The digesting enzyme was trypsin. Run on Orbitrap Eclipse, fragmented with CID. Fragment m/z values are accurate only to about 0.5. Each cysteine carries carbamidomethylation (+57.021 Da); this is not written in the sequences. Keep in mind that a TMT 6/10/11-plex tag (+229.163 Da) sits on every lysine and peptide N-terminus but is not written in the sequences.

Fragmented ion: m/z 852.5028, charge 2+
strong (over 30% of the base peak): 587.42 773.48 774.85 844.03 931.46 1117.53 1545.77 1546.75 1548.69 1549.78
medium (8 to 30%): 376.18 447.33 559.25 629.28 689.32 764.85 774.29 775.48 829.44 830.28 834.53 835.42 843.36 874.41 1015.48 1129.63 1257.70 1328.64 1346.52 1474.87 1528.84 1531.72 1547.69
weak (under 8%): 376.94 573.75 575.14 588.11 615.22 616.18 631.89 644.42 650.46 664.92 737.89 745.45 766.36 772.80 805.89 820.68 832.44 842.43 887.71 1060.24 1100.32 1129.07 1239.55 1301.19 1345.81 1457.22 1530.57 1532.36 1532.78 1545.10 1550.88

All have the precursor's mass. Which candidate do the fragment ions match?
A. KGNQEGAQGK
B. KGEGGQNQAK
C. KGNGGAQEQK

B = KGEGGQNQAK. Matched fragment ions of the b and y series: 11 for A, 20 for B and 9 for C.

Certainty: high, 99%
Annotation: 376.18 (y1); 447.33 (y2); 559.25 (y9^2+ or a1); 587.42 (b1); 629.28 (b8^2+); 644.42 (b2); 689.32 (y4); 745.45 (a3); 773.48 (b3); 774.29 (b3 13C); 830.28 (b4); 843.36 (precursor-H2O^2+); 874.41 (y6); 931.46 (y7); 1015.48 (b6); 1117.53 (y9); 1129.63 (b7); 1239.55 (b8-H2O); 1257.70 (b8); 1328.64 (b9)